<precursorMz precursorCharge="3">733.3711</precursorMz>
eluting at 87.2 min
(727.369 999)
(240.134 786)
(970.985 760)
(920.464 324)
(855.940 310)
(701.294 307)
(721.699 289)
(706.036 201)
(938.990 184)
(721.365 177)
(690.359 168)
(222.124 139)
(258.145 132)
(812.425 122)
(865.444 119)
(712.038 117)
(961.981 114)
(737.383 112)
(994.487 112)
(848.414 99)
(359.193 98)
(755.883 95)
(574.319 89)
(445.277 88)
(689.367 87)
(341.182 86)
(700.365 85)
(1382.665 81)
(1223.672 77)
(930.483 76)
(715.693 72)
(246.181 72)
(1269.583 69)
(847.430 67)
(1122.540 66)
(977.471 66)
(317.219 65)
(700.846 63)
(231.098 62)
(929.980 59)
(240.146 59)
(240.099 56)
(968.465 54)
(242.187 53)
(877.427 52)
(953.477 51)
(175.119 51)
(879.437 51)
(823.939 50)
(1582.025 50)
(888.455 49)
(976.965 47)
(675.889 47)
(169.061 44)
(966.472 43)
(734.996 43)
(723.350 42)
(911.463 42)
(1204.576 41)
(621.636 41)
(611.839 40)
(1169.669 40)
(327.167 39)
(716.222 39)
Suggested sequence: EKTESLKLM[+15.9949]QEQYEQAVK, probability 0.99
Formula: C94H156N24O34S
Calculated monoisotopic mass: 2197.0936 Da
Precursor error: -1.0 ppm
Share of listed intensity explained: 69%
Cleavages seen: 16 of 17
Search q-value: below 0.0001
Residues whose order the peaks leave open: V17-K18
Annotation: 727.369 precursor-H2O³⁺; 240.134 b2-H2O; 970.985 y16²⁺; 920.464 y15²⁺; 855.940 y14²⁺; 938.990 y16-CH4SO²⁺; 690.359 y17³⁺; 258.145 b2; 812.425 y13²⁺; 865.444 y7; 712.038 precursor-CH4SO³⁺; 961.981 y16-H2O²⁺; 737.383 y6; 994.487 y8; 848.414 y7-NH3; 359.193 b3; 755.883 y12²⁺; 574.319 y5; 445.277 y4; 341.182 b3-H2O; 1382.665 y11; 246.181 y2; 1269.583 y10; 847.430 y7-H2O; 1122.540 y9; 977.471 b16²⁺ iso1; 317.219 y3; 231.098 internal TE; 242.187 internal LK; 877.427 b14²⁺; 823.939 y14-CH4SO²⁺; 976.965 b16²⁺; 911.463 y15-H2O²⁺

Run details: The sample derives from Drosophila melanogaster. Sample conditions: strain: S2R+; material: cells; genotype: control knockdown (lacZ dsRNA). Protein cleavage by trypsin. Tandem mass spectra were obtained on Q Exactive Plus by means of HCD fragmentation.